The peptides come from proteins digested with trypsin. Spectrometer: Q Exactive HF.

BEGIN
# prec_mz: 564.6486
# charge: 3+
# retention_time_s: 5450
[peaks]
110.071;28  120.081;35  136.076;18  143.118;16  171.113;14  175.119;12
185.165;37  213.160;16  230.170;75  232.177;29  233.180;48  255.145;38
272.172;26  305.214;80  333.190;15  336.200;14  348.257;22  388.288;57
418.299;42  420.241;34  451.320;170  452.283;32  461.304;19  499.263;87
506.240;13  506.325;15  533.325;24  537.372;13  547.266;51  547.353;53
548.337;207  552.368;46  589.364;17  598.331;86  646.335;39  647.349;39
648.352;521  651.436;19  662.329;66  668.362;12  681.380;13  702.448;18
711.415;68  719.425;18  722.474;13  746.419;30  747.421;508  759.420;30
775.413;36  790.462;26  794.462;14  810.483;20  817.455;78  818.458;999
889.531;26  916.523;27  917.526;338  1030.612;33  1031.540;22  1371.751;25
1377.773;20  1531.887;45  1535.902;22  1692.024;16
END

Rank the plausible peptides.
[+304.2071]-DLDVAVLVGSM[+15.9949]PR, probability 0.99

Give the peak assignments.
int(VA-28) at 143.118, int(VA) at 171.113, y1 at 175.119, int(VL-28) at 185.165, int(VL) at 213.160, y2-17 at 255.145, y2 at 272.172, whole tag at 305.214, b1 at 420.241, y5-64 at 499.263, y4 at 506.240, b2 at 533.325, y6-64 at 598.331, b3 at 648.352, y6 at 662.329, y7-64 at 711.415, a4 at 719.425, b4 at 747.421, y7 at 775.413, a5 at 790.462, y8-64 at 810.483, b5 at 818.458, a6 at 889.531, b6 at 917.526, b7 at 1030.612

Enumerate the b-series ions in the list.
b1, b2, b3, b4, b5, b6 and b7.